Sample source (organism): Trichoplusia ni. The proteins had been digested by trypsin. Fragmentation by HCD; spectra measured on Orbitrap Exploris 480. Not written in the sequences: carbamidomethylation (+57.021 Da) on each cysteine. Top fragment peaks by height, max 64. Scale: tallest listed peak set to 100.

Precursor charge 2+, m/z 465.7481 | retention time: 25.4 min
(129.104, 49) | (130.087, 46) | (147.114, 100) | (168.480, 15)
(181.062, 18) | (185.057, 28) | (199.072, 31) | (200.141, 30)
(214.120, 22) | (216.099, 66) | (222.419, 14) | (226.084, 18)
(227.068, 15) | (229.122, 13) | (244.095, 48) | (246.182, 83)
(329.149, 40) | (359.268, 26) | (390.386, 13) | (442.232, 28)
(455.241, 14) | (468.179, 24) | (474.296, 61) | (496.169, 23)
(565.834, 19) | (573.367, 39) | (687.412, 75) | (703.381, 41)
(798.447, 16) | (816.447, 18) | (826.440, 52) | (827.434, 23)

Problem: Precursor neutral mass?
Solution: From (m/z − 1.00728) × 2 we get 929.482 Da.

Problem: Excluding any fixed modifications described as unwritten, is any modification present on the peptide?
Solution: None to report.

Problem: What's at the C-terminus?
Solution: K (lysine).

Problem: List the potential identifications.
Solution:
1. NENVDIVK | very strong

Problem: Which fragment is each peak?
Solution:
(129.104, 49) y1-18 | (130.087, 46) y1-17 | (147.114, 100) y1 | (168.480, 15) n/a
(181.062, 18) n/a | (185.057, 28) n/a | (199.072, 31) n/a | (200.141, 30) n/a
(214.120, 22) NV internal | (216.099, 66) a2 | (222.419, 14) n/a | (226.084, 18) b2-18
(227.068, 15) b2-17 | (229.122, 13) DI internal | (244.095, 48) b2 | (246.182, 83) y2
(329.149, 40) NVD internal | (359.268, 26) y3 | (390.386, 13) n/a | (442.232, 28) NVDI internal
(455.241, 14) n/a | (468.179, 24) n/a | (474.296, 61) y4 | (496.169, 23) n/a
(565.834, 19) n/a | (573.367, 39) y5 | (687.412, 75) y6 | (703.381, 41) n/a
(798.447, 16) y7-18 | (816.447, 18) y7 | (826.440, 52) n/a | (827.434, 23) n/a

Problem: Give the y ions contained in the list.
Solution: y1, y2, y3, y4, y5, y6 and y7.

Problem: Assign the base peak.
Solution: m/z 147.114: y1, the last residue (K), charge 1+.

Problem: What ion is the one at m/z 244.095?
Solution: m/z 244.095 is identified as b2, representing the first 2 residues (NE), charge 1+.

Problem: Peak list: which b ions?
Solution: b2.